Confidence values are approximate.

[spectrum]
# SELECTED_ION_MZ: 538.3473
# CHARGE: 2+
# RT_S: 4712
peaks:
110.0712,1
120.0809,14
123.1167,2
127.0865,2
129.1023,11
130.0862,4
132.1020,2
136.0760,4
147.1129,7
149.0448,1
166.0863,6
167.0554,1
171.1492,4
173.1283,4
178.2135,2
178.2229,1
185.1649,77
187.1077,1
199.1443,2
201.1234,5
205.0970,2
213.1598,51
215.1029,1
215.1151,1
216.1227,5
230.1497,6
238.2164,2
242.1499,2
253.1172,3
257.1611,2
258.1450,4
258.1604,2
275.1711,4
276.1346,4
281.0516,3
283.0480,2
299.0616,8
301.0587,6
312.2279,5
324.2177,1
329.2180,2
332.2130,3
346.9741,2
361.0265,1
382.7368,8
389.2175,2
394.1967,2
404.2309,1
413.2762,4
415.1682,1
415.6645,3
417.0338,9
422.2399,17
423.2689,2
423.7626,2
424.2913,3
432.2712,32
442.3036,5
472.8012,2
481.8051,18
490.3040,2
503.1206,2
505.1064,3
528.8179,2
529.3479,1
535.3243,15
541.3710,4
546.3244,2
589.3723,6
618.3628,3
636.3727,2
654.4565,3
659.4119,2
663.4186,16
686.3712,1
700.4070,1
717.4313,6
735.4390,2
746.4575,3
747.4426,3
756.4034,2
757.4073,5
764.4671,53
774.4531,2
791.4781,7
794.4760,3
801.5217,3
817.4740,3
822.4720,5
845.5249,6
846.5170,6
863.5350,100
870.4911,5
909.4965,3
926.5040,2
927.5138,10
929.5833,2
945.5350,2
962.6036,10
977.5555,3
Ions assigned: 120.0809 (imm. F) | 129.1023 (y1-H2O+) | 130.0862 (y1-NH3+) | 147.1129 (y1+) | 171.1492 (internal-VV-CO) | 173.1283 (internal-VT-CO) | 185.1649 (a2+) | 199.1443 (internal-VV) | 201.1234 (internal-VT) | 213.1598 (b2+) | 230.1497 (internal-TK) | 257.1611 (y2-H2O+) | 258.1450 (y2-NH3+) | 275.1711 (y2+) | 276.1346 (internal-FQ) | 312.2279 (b3+) | 329.2180 (internal-VTK) | 332.2130 (y5++) | 382.7368 (y6++) | 389.2175 (internal-IFQ) | 404.2309 (y3-H2O+) | 413.2762 (b4+) | 422.2399 (y3+) | 423.2689 (y7-H2O++) | 423.7626 (y7-NH3++) | 432.2712 (y7++) | 442.3036 (internal-VTKI) | 472.8012 (y8-H2O++) | 481.8051 (y8++) | 490.3040 (internal-TKIF) | 535.3243 (y4+) | 541.3710 (b5+) | 654.4565 (b6+) | 663.4186 (y5+) | 746.4575 (y6-H2O+) | 747.4426 (y6-NH3+) | 764.4671 (y6+) | 801.5217 (b7+) | 845.5249 (y7-H2O+) | 863.5350 (y7+) | 929.5833 (b8+) | 962.6036 (y8+)
Top hit: LVVTKIFQK
Posterior probability: 99%
Formula: C52H90N12O12
Calculated monoisotopic mass: 1074.6801 Da
Precursor mass error: -0.1 ppm
Matched intensity: 75%
Backbone bonds with an ion: 8 of 8
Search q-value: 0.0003
Neutral mass: 1074.680 Da

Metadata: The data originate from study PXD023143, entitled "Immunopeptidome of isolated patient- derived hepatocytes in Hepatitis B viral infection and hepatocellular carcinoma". Sample from Homo sapiens. The study maps HLA class I peptides presented by primary hepatocytes isolated from liver tissue of patients with HBV infection and/or hepatocellular carcinoma, to find HBV-derived and tumour-associated antigen peptides for immunotherapy. Hepatocytes from tumour-free and tumour tissues were isolated without perfusion, HLA-I complexes were immunoprecipitated, and the eluted peptides were identified by LC-MS/MS. The sample: extract: HLA-I bound peptides (immunoprecipitation). No protease was used to prepare these peptides. For these measurements the instrument was Orbitrap Fusion Lumos and fragmentation was done by HCD.